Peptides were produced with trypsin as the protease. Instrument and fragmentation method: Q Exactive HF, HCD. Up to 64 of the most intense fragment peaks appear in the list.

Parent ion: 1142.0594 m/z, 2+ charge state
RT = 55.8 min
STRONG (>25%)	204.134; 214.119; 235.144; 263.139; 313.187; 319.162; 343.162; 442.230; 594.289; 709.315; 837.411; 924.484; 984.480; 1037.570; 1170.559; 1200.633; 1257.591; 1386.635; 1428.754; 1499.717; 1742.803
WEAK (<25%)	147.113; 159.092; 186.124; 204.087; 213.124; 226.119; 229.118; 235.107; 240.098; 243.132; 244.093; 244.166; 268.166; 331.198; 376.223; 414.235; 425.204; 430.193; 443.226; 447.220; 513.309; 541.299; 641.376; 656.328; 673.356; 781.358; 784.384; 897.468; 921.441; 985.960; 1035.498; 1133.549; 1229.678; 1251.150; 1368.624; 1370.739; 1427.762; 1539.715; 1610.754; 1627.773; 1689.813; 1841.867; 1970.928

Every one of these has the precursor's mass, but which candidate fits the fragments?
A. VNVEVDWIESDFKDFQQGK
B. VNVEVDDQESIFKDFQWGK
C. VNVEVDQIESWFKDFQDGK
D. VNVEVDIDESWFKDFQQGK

C
Ion matches (b and y): 14 for A, 14 for B, 27 for C and 14 for D.

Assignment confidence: 0.99
Annotation: 147.113 is y1 | 159.092 is Imm-W | 186.124 is a2 | 204.134 is y2 | 214.119 is b2 | 229.118 is int. VE | 243.132 is int. IE | 244.093 is int. DQ | 313.187 is b3 | 319.162 is y3 | 343.162 is int. NVE | 414.235 is a4 | 425.204 is b4-NH3 | 430.193 is y4-NH3 | 442.230 is b4 | 447.220 is y4 | 541.299 is b5 | 594.289 is y5 | 656.328 is b6 | 709.315 is y6 | 784.384 is b7 | 837.411 is y7 | 897.468 is b8 | 921.441 is y15²⁺ | 984.480 is y8 | 985.960 is y16²⁺ | 1035.498 is y17²⁺ | 1170.559 is y9 | 1257.591 is y10 | 1368.624 is y11-H2O | 1386.635 is y11 | 1499.717 is y12 | 1610.754 is y13-NH3 | 1627.773 is y13 | 1689.813 is b14 | 1742.803 is y14 | 1841.867 is y15 | 1970.928 is y16